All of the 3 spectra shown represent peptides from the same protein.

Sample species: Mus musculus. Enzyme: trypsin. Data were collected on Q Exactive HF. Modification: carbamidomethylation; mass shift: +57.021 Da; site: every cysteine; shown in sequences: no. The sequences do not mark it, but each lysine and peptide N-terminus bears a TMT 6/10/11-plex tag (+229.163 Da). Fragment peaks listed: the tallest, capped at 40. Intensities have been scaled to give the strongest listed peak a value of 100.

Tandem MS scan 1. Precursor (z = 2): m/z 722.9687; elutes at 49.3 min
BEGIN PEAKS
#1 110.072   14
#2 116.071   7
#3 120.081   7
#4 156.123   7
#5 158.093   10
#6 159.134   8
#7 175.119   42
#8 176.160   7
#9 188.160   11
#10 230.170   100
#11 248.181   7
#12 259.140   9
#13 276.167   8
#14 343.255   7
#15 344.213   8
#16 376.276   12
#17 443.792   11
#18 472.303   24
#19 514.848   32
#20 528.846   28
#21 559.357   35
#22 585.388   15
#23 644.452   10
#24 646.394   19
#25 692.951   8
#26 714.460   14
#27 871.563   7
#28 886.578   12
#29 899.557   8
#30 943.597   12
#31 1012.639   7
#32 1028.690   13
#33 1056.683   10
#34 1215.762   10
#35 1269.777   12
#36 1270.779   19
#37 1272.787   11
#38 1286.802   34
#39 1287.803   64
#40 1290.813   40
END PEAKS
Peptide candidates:
1) GKLEGLLTR | very strong
Annotated peaks:
230.170: tag ion
175.119: y1
559.357: y5
528.846: b6^2
472.303: b5^2
585.388: b7^2
714.460: p-NH3^2
1028.690: a6
943.597: b5
886.578: b4
443.792: b4^2
644.452: b2
158.093: y1-NH3
1056.683: b6
259.140: y2-NH3
276.167: y2

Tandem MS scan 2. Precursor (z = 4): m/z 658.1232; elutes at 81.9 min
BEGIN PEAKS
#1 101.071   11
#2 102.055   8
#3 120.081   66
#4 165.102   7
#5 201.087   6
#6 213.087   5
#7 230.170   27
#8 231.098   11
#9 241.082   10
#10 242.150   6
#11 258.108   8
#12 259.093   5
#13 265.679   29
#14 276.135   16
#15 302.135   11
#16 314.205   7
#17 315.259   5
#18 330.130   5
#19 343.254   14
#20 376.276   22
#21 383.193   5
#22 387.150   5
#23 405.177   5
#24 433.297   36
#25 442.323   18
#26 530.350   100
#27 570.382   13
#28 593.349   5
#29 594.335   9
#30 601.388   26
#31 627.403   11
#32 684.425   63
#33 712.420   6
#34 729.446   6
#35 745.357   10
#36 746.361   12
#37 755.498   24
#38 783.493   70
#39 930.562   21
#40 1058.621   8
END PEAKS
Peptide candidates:
1) LVQGGVFQEEAVTEALQAPGK | very strong
Annotated peaks:
530.350: y3
783.493: b6
120.081: immonium F
684.425: b5
433.297: y2
265.679: y3^2
230.170: tag ion
601.388: y4
755.498: a6
376.276: y1
930.562: b7
442.323: b2
276.135: FQ internal
343.254: b1
570.382: b3
101.071: immonium Q
627.403: b4
231.098: TE internal
302.135: TEA internal
241.082: EE-H2O internal
1058.621: b8
258.108: QE internal
102.055: immonium E
729.446: y5
242.150: LQ internal
712.420: y5-NH3
201.087: EA internal
259.093: EE internal
315.259: a1
387.150: QEE internal
330.130: EEA internal
213.087: TE-H2O internal
405.177: FQE internal

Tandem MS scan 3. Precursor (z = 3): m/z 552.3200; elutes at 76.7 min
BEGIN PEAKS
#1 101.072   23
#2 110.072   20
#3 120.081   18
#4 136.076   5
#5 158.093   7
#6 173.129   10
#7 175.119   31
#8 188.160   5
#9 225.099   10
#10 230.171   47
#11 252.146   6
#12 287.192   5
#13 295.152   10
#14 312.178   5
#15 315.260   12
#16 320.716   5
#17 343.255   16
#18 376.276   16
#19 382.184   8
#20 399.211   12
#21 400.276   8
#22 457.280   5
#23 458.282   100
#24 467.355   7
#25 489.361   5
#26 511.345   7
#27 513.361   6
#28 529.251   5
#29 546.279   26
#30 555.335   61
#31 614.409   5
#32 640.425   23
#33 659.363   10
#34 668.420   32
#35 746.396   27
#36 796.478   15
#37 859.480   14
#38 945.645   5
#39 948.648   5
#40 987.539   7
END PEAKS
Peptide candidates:
1) LDPIQLSIFSHR | strong
Annotated peaks:
458.282: b2
555.335: b3
230.171: tag ion
668.420: b4
175.119: y1
746.396: y6
546.279: y4
101.072: immonium Q
640.425: a4
110.072: immonium H
120.081: immonium F
343.255: b1
796.478: b5
859.480: y7
399.211: y3
315.260: a1
295.152: y2-NH3
225.099: SH internal
659.363: y5
382.184: y3-NH3
158.093: y1-NH3
987.539: y8
312.178: y2
529.251: y4-NH3

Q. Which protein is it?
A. 5-oxoprolinase (Oplah, Q8K010).

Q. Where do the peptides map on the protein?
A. GKLEGLLTR (174-182), LDPIQLSIFSHR (733-744), LVQGGVFQEEAVTEALQAPGK (886-906).

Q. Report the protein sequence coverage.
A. 3% of the sequence (42 out of 1288 residues).